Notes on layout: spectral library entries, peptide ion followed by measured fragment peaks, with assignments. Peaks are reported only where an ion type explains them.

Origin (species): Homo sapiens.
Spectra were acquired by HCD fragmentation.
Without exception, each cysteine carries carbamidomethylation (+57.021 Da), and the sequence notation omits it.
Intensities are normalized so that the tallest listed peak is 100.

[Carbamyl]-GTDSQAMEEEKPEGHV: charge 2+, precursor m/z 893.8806
184.072[7.6] (b2-H2O)|195.088[6.8] (int GH)|202.083[7.5] (b2)|216.098[9.8] (int SQ)|255.145[15.3] (y2)|287.135[9.0] (int SQA)
299.099[39.9] (b3-H2O)|312.167[16.3] (y3)|317.109[21.7] (b3)|331.126[7.1] (int DSQ)|386.131[16.3] (b4-H2O)|404.141[23.0] (b4)
421.186[13.2] (int PEGH)|514.189[16.4] (b5-H2O)|520.255[7.2] (y5-H2O)|532.200[9.5] (b5)|538.263[100.0] (y5)|585.228[8.1] (b6-H2O)
586.209[8.8] (b6-NH3)|603.237[32.4] (b6)|666.358[27.3] (y6)|795.401[13.7] (y7)|924.443[16.6] (y8)|1035.475[10.1] (y9-H2O)
1053.485[26.2] (y9)|1184.526[39.2] (y10)|1255.563[37.1] (y11)
Confidence: 99%

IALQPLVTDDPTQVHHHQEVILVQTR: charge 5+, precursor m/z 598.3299
101.072[14.5] (imm Q)|110.072[15.5] (imm H)|157.134[13.2] (a2)|173.129[10.9] (int VT-CO)|183.150[18.6] (int PL-CO)|185.129[21.7] (b2)
201.124[10.0] (int VT)|211.144[12.8] (int PL)|242.150[20.8] (int LQ)|332.109[9.8] (int TDD)|404.225[13.5] (y3)|426.271[53.5] (b4)
503.295[20.8] (y4)|523.324[44.6] (b5)|616.379[25.4] (y5)|636.409[35.8] (b6)|641.351[91.2] (y16^3+)|679.693[29.4] (y17^3+)
718.037[27.5] (y18^3+)|729.462[21.6] (y6)|748.909[14.8] (y12^2+)|751.718[100.0] (y19^3+)|784.741[60.5] (y20^3+)|828.531[13.5] (y7)
854.788[12.0] (y22^3+)|957.574[12.0] (y8)|961.523[50.1] (y16^2+)|1076.548[14.6] (y18^2+)
Confidence: 99%

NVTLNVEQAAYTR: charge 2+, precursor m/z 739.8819
175.119[14.5] (y1)|186.123[100.0] (a2)|187.144[24.0] (int TL-CO)|201.123[4.1] (int VT)|214.118[55.5] (b2)|215.138[12.7] (int TL)
228.134[5.4] (int LN)|276.166[8.1] (y2)|297.155[49.5] (b3-H2O)|298.140[7.6] (b3-NH3)|315.166[28.0] (b3)|329.182[15.2] (int TLN)
400.185[4.1] (int EQAA)|410.239[14.2] (b4-H2O)|422.204[5.9] (y3-NH3)|428.250[6.6] (b4)|439.230[14.0] (y3)|510.266[11.4] (y4)
542.294[4.4] (b5)|581.303[17.3] (y5)|709.361[31.0] (y6)|820.400[4.5] (y7-H2O)|838.404[61.6] (y7)|937.472[44.0] (y8)
1034.491[11.0] (y9-NH3)|1051.514[87.7] (y9)|1164.600[38.5] (y10)|1265.646[67.3] (y11)
Confidence: 99%